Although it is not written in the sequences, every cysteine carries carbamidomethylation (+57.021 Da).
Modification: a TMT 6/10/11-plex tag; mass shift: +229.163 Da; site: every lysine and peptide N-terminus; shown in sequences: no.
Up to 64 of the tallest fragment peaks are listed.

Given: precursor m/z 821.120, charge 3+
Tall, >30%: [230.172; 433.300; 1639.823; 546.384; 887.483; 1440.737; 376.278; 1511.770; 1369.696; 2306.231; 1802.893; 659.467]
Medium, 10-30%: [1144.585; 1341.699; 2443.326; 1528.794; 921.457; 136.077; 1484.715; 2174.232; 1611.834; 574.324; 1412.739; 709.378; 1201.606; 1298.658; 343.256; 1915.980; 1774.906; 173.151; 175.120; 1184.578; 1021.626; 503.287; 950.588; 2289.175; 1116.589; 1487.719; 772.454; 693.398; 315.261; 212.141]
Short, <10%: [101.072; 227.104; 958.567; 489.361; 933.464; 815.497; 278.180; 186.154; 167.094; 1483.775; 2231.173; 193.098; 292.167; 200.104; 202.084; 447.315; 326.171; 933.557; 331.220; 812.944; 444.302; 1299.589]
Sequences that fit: {"TIGRDDQQ[Deamidated]GPAAAQYIIGK": 0.50, "TIGRDDQ[Deamidated]QGPAAAQYIIGK": 0.50}
The site of the modification is ambiguous.
Protein: ABC-type transporter, periplasmic component: HAAT family (livK1, Q0K8G3)
Assignments (best match):
101.072  imm(Q)
136.077  imm(Y)
200.104  internal-AQ
230.172  intact tag
331.220  b1
376.278  y1
433.300  y2
444.302  b2
546.384  y3
659.467  y4
772.454  b5
887.483  b6
933.557  y6-NH3
950.588  y6
1021.626  y7
1116.589  a8
1144.585  b8
1184.578  b9-NH3
1201.606  b9
1298.658  b10
1341.699  a11
1369.696  b11
1412.739  a12
1440.737  b12
1483.775  a13
1511.770  b13
1611.834  a14
1639.823  b14
1774.906  a15
1802.893  b15
1915.980  b16

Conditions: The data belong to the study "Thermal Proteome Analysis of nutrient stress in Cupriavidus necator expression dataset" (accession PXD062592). Sample species: Cupriavidus necator H16. Sample details: strain: H16; material: cells. enzyme=trypsin. Recorded on Q Exactive. Peaks come from MaxQuant's processed lists, in which most multiply charged fragments are given as 1+.